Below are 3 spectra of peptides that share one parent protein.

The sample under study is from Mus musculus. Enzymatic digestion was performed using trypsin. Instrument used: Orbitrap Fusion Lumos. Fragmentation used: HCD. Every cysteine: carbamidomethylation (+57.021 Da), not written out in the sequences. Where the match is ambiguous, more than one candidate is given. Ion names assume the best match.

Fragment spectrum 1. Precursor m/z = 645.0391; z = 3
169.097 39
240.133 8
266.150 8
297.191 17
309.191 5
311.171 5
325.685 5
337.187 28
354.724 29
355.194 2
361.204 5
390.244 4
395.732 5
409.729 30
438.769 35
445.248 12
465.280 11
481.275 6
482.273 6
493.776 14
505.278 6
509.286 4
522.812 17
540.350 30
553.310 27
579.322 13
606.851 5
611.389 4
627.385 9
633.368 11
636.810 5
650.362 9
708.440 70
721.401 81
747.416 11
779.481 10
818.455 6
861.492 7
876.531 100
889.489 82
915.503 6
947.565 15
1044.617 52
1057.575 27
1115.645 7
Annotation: 540.35: y5 | 611.39: y6 | 708.44: y7 | 354.72: y7^2 | 779.48: y8 | 390.24: y8^2 | 876.53: y9 | 438.77: y9^2 | 947.57: y10 | 1044.62: y11 | 522.81: y11^2 | 1115.65: y12 | 606.85: y13^2 | 482.27: b4 | 553.31: b5 | 650.36: b6 | 325.69: b6^2 | 721.40: b7 | 361.20: b7^2 | 818.46: b8 | 409.73: b8^2 | 889.49: b9 | 445.25: b9^2 | 493.78: b10^2 | 1057.58: b11 | 861.49: a9 | 169.10: internal PA | 240.13: internal PAA | 266.15: internal PAP | 297.19: internal PAK | 311.17: internal PAAA | 337.19: internal APAP | 465.28: internal PAPAK | 505.28: internal PAPAPA
Proposed sequence: K(+114.04)PAAAPAPAPAPAPAPAKPK
Estimated probability: 0.98
Alternatives: none

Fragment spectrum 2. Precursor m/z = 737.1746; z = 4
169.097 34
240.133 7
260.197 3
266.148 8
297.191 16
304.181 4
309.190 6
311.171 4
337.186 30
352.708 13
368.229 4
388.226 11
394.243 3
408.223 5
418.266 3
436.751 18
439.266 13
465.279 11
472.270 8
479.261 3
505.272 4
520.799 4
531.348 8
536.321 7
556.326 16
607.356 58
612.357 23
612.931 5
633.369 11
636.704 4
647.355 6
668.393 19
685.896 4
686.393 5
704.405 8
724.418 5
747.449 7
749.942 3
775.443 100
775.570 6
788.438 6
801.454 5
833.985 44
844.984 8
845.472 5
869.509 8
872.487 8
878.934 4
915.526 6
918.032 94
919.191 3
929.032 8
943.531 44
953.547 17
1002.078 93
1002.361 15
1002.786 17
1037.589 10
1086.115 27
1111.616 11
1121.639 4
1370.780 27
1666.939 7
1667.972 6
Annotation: 260.20: y2 | 418.27: y4 | 531.35: y5 | 1370.78: y12 | 685.90: y12^2 | 749.94: y13^2 | 833.99: y15^2 | 869.51: y16^2 | 918.03: y17^2 | 612.36: y17^3 | 953.55: y18^2 | 1002.08: y19^2 | 668.39: y19^3 | 1037.59: y20^2 | 1086.12: y21^2 | 1121.64: y22^2 | 297.19: b3 | 368.23: b4 | 439.27: b5 | 536.32: b6 | 607.36: b7 | 304.18: b7^2 | 704.41: b8 | 352.71: b8^2 | 775.44: b9 | 388.23: b9^2 | 872.49: b10 | 436.75: b10^2 | 943.53: b11 | 472.27: b11^2 | 520.80: b12^2 | 1111.62: b13 | 686.39: b8-18 | 747.45: a9 | 169.10: internal PA | 240.13: internal PAA | 266.15: internal PAP | 311.17: internal PAAA | 337.19: internal APAP | 394.24: internal PAKP | 408.22: internal PAAAP | 465.28: internal PAPAK | 479.26: internal PAAAPA | 505.27: internal PAPAPA
Proposed sequence: KPAAAPAPAPAPAPAPAKPKEEKIDLSAIK
Estimated probability: 0.99
Alternatives: none

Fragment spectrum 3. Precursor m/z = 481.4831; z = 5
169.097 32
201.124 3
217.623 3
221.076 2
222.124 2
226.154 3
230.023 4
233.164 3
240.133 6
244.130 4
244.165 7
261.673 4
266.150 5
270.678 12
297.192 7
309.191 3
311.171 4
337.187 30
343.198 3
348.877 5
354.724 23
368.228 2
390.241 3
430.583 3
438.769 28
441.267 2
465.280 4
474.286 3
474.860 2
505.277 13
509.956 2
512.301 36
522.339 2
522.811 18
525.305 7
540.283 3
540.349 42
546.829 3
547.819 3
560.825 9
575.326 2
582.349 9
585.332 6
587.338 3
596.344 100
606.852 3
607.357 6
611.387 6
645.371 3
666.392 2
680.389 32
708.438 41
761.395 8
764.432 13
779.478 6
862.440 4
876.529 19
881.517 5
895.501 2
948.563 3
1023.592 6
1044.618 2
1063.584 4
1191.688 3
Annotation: 244.17: y2 | 540.35: y5 | 270.68: y5^2 | 611.39: y6 | 708.44: y7 | 354.72: y7^2 | 779.48: y8 | 390.24: y8^2 | 876.53: y9 | 438.77: y9^2 | 474.29: y10^2 | 1044.62: y11 | 522.81: y11^2 | 348.88: y11^3 | 606.85: y13^2 | 244.13: b2 | 343.20: b3 | 585.33: b4 | 881.52: b7 | 441.27: b7^2 | 1023.59: b9 | 512.30: b9^2 | 560.83: b10^2 | 1191.69: b11 | 596.34: b11^2 | 680.39: b13^2 | 764.43: b15^2 | 509.96: b15^3 | 226.15: y2-18 | 587.34: b11-18^2 | 169.10: internal PA | 240.13: internal PAA | 266.15: internal PAP | 297.19: internal KPA | 311.17: internal PAAA | 337.19: internal APAP | 368.23: internal KPAA | 465.28: internal PAPAK | 505.28: internal PAPAPA
Proposed sequence: KDVK(+114.04)KPAAAPAPAPAPAPAPAKPK
Estimated probability: 0.90
Alternatives: none

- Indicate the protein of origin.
  Myosin light chain 1/3, skeletal muscle isoform (Myl1, P05977).

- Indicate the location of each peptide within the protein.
  KDVKKPAAAPAPAPAPAPAPAKPK (5-28), KPAAAPAPAPAPAPAPAKPK (9-28), KPAAAPAPAPAPAPAPAKPKEEKIDLSAIK (9-38).

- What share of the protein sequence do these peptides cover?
  Coverage by residue: 34 of 188 (18%).